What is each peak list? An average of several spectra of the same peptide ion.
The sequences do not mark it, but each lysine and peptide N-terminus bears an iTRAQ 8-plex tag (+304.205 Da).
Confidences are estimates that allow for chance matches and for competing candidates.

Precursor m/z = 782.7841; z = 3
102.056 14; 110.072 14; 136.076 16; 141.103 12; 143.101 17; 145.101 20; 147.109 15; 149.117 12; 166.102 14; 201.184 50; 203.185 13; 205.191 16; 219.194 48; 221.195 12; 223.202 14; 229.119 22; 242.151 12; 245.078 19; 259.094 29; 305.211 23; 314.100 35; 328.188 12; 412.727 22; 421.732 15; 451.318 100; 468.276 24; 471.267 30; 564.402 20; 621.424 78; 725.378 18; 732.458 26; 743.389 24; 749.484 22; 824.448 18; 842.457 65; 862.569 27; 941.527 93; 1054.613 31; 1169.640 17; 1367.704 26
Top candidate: YTSSVVIDESVIQGIK
Probability: 99%
Chemical formula: C91[13C]14H176N24[15N]2O33 | Calculated mass: 2345.3304 Da | Intensity explained: 65% | From protein: Acetate kinase (ackA, P0A6A3) | Location: 99-114 | Species: Escherichia coli | Residues whose order the peaks leave open: T2-S4, E9-V11
Peak identities:
y1	451.318
y2	564.402
y3	621.424
y4	749.484
y5	862.569
b1	468.276
b4	743.389
b5	842.457
b6	941.527
b7	1054.613
b8	1169.640
y4-NH3	732.458
b4-H2O	725.378
b5-H2O	824.448
b10-H2O	1367.704
int ID	229.119
int IQ	242.151
int DE	245.078
int VID	328.188
imm(E)	102.056
imm(Y)	136.076
cleaved tag	305.211

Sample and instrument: Biological source: Escherichia coli. MS2 fragmentation method: HCD.